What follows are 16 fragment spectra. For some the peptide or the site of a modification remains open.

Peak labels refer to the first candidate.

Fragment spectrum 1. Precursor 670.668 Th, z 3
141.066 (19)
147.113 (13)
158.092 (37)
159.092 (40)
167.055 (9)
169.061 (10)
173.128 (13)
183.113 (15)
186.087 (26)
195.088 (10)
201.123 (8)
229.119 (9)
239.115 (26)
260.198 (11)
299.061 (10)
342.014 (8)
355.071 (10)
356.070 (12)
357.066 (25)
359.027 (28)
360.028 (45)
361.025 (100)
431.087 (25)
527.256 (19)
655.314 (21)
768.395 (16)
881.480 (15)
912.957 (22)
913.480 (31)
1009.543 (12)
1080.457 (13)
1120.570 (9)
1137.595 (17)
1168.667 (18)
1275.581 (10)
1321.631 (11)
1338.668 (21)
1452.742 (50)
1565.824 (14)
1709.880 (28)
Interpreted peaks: 1452.742 is y12+, 158.092 is a2+, 1709.880 is y15+, 186.087 is b2+, 912.957 is y16++, 655.314 is y5+, 527.256 is y4+, 1137.595 is y9+, 768.395 is y6+, 881.480 is y7+, 1565.824 is y13+, 147.113 is y1+, 1009.543 is y8+, 169.061 is b2-NH3+, 1120.570 is y9-NH3+
Likeliest peptide: NADGSISEVQQLIQH[Carbamidomethyl]EGK, low, 40%; alternatively NADGSISEVQQLIQHE[Carbamidomethyl]GK, very low, 30%

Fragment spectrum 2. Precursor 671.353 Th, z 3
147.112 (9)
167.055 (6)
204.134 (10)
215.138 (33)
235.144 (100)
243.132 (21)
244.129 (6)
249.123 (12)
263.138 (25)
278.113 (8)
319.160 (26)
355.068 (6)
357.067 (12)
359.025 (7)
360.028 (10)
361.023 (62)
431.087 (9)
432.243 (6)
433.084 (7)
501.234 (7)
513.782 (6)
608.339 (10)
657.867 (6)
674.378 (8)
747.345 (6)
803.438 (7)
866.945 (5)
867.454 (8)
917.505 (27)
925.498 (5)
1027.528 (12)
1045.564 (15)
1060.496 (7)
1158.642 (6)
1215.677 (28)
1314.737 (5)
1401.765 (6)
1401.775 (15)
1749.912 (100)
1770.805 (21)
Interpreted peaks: 235.144 is a2+, 1749.912 is y17+, 1215.677 is y11+, 917.505 is y8+, 319.160 is y2+, 263.138 is b2+, 1045.564 is y9+, 608.339 is y11++, 147.112 is y1+, 867.454 is y17-NH3++ iso1, 674.378 is y5+, 803.438 is y15++, 244.129 is int VGS, 657.867 is y12++, 1401.765 is y13+, 1158.642 is y10+, 432.243 is y3+, 1314.737 is y12+, 866.945 is y17-NH3++
Likeliest peptide: YVGSGFSVGLQGSVNKID[Carbamidomethyl]K, medium, 70%

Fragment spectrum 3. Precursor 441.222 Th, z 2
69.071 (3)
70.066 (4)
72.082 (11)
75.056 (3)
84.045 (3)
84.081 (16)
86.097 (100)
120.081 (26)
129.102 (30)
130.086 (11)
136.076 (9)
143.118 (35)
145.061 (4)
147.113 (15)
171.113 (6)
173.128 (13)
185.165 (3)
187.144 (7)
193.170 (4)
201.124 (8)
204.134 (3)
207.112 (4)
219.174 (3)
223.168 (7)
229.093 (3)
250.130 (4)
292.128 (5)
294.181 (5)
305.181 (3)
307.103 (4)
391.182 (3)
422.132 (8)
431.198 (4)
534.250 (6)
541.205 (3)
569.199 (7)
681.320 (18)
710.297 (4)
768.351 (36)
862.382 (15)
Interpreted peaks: 86.097 is Imm-L/I, 768.351 is y7+, 129.102 is y1-H2O+, 120.081 is Imm-F, 681.320 is y6+, 84.081 is Imm-K-NH3, 147.113 is y1+, 173.128 is a2+, 130.086 is y1-NH3+, 201.124 is b2+, 534.250 is y5+, 204.134 is y2+, 305.181 is y3+
Likeliest peptide: ISFNS[Formyl]TGK, fairly high, 85%
Elemental formula: C38H60N10O14
Intensity explained: 63%
Bond coverage: 6 of 7
Protein: TonB-dependent Receptor Plug Domain (SAMN05444388_10978, A0A1M5S0F2)

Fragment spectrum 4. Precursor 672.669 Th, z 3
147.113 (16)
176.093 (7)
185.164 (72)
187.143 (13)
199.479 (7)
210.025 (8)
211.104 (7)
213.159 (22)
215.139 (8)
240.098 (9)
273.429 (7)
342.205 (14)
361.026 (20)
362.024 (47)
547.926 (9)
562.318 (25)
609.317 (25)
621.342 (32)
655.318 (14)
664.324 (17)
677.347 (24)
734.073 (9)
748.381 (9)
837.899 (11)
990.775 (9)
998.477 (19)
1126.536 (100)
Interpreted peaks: 1126.536 is y11+, 185.164 is a2+, 562.318 is y5+, 677.347 is y6+, 213.159 is b2+, 998.477 is y9+, 147.113 is y1+, 342.205 is b3+, 655.318 is y13-NH3++, 837.899 is y16++, 748.381 is y7+
Likeliest peptide: IVEAYNSIGASYAN[Deamidated]TDKAK, fairly high, 90%
Elemental formula: C88H138N22O32
Intensity explained: 58%
Bond coverage: 8 of 18
Protein: Tetratricopeptide repeat-containing protein (SAMN05444388_1117, A0A1M5T6F1)

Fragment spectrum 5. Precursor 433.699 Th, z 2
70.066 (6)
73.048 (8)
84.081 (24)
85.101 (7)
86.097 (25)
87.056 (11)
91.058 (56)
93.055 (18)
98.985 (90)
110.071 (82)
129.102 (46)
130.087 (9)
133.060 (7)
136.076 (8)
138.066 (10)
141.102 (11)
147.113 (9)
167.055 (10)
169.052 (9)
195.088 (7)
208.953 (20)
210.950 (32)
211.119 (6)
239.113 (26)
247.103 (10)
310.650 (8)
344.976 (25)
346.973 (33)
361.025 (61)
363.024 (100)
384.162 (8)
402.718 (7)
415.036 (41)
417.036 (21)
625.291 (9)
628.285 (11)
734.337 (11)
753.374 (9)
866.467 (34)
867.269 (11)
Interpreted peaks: -
Likeliest peptide: no confident match

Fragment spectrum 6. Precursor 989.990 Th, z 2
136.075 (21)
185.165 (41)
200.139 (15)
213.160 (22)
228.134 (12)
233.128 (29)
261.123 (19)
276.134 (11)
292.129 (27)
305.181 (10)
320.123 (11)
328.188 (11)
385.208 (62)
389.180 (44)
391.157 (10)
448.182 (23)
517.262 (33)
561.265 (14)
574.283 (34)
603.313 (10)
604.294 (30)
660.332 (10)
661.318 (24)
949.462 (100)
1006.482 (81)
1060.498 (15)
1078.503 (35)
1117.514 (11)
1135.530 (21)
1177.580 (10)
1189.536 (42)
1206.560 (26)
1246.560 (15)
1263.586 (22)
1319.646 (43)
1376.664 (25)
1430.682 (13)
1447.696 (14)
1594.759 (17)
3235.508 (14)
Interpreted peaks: 949.462 is y9+, 385.208 is b3+, 1319.646 is y12+, 1189.536 is y11-NH3+, 185.165 is a2+, 1078.503 is y10+, 517.262 is y5+, 604.294 is y6+, 292.129 is int D[Carbamidomethyl]F-CO, 1206.560 is y11+, 448.182 is int D[Carbamidomethyl]FQ, 213.160 is b2+, 1594.759 is y14+, 1060.498 is y10-H2O+, 561.265 is int D[Carbamidomethyl]FQI, 1447.696 is y13+, 1430.682 is y13-NH3+, 276.134 is int FQ, 320.123 is int D[Carbamidomethyl]F, 660.332 is b5+, 305.181 is y3+
Likeliest peptide: LVD[Carbamidomethyl]FQIQEPTFSPDGTK, fairly high, 85%
Elemental formula: C89H135N21O30
Intensity explained: 58%
Bond coverage: 10 of 16

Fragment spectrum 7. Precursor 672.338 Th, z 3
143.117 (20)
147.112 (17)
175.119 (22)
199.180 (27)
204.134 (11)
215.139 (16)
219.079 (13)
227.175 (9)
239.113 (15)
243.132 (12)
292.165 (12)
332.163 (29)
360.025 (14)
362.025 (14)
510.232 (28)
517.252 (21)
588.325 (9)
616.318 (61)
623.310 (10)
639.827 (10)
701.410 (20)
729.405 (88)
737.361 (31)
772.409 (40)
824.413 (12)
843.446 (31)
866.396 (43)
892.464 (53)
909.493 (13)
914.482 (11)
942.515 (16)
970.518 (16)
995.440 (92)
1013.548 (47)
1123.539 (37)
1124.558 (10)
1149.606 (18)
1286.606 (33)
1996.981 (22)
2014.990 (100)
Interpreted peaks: 2014.990 is parent+, 995.440 is y8+, 729.405 is b6+, 616.318 is b5+, 892.464 is b7+, 866.396 is y7+, 1123.539 is y9+, 1286.606 is y10+, 737.361 is y6+, 510.232 is y4+, 175.119 is y1+, 517.252 is b4+, 701.410 is a6+, 1149.606 is b9+, 292.165 is int YK, 639.827 is b10++, 623.310 is y5+, 588.325 is a5+
Likeliest peptide: [Formyl]-RFNAVIYKEENLYGDR, medium, 65%

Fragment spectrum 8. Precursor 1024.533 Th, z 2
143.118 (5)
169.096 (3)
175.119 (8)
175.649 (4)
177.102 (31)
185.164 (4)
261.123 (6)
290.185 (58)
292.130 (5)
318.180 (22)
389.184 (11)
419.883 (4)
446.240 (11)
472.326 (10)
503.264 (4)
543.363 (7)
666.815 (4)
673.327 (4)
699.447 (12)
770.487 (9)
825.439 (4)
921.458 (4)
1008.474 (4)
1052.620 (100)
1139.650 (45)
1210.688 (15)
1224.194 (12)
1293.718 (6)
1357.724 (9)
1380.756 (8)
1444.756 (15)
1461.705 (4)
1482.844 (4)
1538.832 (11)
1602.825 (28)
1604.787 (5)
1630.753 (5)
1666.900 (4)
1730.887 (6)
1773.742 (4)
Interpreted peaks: 1052.620 is y11+, 290.185 is a2+, 1139.650 is y12+, 177.102 is a1+, 1602.825 is y17+, 318.180 is b2+, 1210.688 is y13+, 1444.756 is y15+, 699.447 is y7+, 1538.832 is y17-CH4SO+, 446.240 is b3+, 472.326 is y4+, 770.487 is y8+, 1357.724 is y14+, 1380.756 is y15-CH4SO+, 175.119 is y1+, 543.363 is y5+, 1730.887 is y18+, 1293.718 is y14-CH4SO+, 1630.753 is b17-NH3+, 503.264 is b4+, 673.327 is b6-H2O+
Likeliest peptide: [Carbamidomethyl]-FLQGTSM[Oxidation]ASPNAAGVAALIR, medium, 65%

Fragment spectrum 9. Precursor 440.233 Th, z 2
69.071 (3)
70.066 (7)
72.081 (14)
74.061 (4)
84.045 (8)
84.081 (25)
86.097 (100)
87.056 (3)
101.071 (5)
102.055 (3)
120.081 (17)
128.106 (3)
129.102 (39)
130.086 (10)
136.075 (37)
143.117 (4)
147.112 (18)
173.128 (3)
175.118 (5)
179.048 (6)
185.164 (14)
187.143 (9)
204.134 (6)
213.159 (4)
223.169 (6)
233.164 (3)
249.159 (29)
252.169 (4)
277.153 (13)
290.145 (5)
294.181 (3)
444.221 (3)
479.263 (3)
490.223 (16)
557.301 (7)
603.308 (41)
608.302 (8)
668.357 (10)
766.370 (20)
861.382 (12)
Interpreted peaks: 86.097 is Imm-L/I, 603.308 is y5+, 136.075 is Imm-Y, 249.159 is a2+, 766.370 is y6+, 490.223 is y4+, 277.153 is b2+, 84.045 is Imm-E-H2O, 290.145 is y2+, 175.118 is y1+, 102.055 is Imm-E
Likeliest peptide: IYIAES[Formyl]R, fairly high, 90%
Elemental formula: C39H62N10O13
Intensity explained: 52%
Bond coverage: 5 of 6

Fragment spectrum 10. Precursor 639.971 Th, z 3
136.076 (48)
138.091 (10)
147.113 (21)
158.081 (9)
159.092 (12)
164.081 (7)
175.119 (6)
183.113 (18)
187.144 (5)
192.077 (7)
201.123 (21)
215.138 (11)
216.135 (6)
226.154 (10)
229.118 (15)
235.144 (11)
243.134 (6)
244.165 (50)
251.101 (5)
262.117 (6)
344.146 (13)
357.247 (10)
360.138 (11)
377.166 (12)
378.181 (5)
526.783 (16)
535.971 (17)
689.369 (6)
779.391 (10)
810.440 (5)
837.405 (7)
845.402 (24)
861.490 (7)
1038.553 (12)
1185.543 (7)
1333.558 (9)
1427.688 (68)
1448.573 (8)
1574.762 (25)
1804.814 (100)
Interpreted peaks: 1804.814 is y16+, 1427.688 is y13+, 244.165 is y2+, 136.076 is Imm-Y, 1574.762 is y14+, 845.402 is y15++, 147.113 is y1+, 201.123 is a2+, 229.118 is b2+, 344.146 is b3+, 226.154 is y2-H2O+, 779.391 is y7+, 357.247 is y3+, 251.101 is int SY
Likeliest peptide: LDDFPH[Carbamidomethyl]TGAQSYGDLPK, very low, 35%

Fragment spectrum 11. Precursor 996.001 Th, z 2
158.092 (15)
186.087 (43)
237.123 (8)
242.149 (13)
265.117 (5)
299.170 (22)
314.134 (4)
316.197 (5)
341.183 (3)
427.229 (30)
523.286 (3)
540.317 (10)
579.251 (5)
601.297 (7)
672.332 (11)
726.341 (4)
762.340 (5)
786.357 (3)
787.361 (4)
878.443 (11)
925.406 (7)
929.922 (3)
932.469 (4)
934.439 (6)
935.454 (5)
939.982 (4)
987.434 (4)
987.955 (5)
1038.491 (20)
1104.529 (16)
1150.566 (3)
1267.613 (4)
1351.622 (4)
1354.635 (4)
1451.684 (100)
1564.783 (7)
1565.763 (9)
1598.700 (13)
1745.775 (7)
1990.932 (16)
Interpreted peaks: 1451.684 is y13+, 186.087 is b2+, 427.229 is b4+, 299.170 is b3+, 1104.529 is y10+, 158.092 is a2+, 242.149 is int LQ, 672.332 is y6+, 540.317 is b5+, 601.297 is y5+, 1564.783 is y14+, 934.439 is y8+, 726.341 is y13++, 1354.635 is y12+, 787.361 is y7+, 1267.613 is y11+, 523.286 is b5-NH3+
Likeliest peptide: [Carbamidomethyl]-GALQLPSYGLFDAGFSYK, medium, 70%

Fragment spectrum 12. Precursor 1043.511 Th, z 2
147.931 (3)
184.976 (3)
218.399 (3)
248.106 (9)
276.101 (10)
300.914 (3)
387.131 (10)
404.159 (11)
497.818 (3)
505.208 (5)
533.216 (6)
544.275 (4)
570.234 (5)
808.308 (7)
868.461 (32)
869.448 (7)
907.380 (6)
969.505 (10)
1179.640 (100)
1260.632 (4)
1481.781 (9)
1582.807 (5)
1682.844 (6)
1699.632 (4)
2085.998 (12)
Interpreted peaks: 1179.640 is y11+, 868.461 is y8+, 404.159 is b3+, 276.101 is b2+, 969.505 is y9+, 387.131 is b3-NH3+, 248.106 is a2+, 808.308 is b7+, 1682.844 is y16+, 907.380 is b8+, 505.208 is b4+, 544.275 is y4+
Likeliest peptide: [Carbamidomethyl]-M[Oxidation]AQTTSDVPITPAGVYSFK, low, 40%

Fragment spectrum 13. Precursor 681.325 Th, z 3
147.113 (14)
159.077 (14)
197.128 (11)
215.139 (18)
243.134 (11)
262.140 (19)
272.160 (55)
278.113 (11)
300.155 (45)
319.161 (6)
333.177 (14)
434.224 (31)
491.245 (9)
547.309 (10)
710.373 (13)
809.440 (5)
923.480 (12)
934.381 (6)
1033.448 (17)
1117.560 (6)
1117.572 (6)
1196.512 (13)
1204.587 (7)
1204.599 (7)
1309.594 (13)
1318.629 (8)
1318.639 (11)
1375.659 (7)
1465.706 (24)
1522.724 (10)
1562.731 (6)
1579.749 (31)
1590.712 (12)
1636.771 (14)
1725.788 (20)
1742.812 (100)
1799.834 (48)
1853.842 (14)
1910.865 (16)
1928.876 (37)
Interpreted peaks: -
Likeliest peptide: unidentified

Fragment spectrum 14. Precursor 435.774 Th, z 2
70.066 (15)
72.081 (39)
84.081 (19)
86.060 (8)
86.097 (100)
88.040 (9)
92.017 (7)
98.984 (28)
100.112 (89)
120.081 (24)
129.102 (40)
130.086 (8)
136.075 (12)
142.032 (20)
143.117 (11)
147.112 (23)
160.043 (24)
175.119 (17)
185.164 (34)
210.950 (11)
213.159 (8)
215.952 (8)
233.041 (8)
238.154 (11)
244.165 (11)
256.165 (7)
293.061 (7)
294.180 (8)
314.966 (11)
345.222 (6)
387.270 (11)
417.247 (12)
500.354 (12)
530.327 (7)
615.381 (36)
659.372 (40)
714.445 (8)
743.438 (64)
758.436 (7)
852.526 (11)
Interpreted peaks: 86.097 is Imm-L/I, 129.102 is a1+, 72.081 is Imm-V, 615.381 is y5+, 84.081 is Imm-K-NH3, 175.119 is y1+, 500.354 is y4+, 387.270 is y3+, 238.154 is b2-H2O+, 88.040 is Imm-D, 714.445 is y6+, 256.165 is b2+
Likeliest peptide: [Formyl]-KVDILVR, very low, 30%; alternatively K[Formyl]VDILVR, very low, 25%

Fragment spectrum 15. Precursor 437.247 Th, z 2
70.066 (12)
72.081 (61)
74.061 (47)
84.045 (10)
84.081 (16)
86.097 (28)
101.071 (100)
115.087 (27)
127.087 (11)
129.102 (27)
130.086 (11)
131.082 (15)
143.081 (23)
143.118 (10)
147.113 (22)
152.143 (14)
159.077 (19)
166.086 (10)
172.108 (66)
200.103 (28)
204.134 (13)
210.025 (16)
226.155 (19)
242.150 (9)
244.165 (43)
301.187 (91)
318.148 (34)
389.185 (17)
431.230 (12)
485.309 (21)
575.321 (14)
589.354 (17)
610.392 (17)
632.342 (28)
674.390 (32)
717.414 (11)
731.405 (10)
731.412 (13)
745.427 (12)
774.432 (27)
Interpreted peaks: -
Likeliest peptide: unidentified

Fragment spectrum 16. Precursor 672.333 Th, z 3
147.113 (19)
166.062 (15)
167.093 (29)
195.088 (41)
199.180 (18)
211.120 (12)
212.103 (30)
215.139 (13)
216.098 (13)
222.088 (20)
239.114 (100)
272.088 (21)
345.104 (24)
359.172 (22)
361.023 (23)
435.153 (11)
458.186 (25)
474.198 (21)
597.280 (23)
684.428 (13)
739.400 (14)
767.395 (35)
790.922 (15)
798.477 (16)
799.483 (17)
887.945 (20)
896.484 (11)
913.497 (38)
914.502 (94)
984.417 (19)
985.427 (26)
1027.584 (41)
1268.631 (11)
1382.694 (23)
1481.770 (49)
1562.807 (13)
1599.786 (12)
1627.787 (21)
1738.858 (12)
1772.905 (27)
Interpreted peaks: 1481.770 is y13+, 1382.694 is y12+, 272.088 is b2+, 147.113 is y1+, 790.922 is y14++, 435.153 is b3+
Likeliest peptide: [Formyl]-NEYVVLSAHYDHIGIEK, very low, 25%

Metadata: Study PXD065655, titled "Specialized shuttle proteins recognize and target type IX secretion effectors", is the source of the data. The sample is from Flavobacterium johnsoniae. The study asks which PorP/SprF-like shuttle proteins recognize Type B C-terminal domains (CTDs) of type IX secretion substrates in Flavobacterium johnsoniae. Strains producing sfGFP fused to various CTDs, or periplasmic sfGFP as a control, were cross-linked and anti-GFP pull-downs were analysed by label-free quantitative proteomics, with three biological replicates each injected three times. The digest was prepared with trypsin. MS instrument: Q Exactive Plus. These are deconvoluted peaks, so an ion of higher charge, the precursor included, can appear at its 1+ m/z.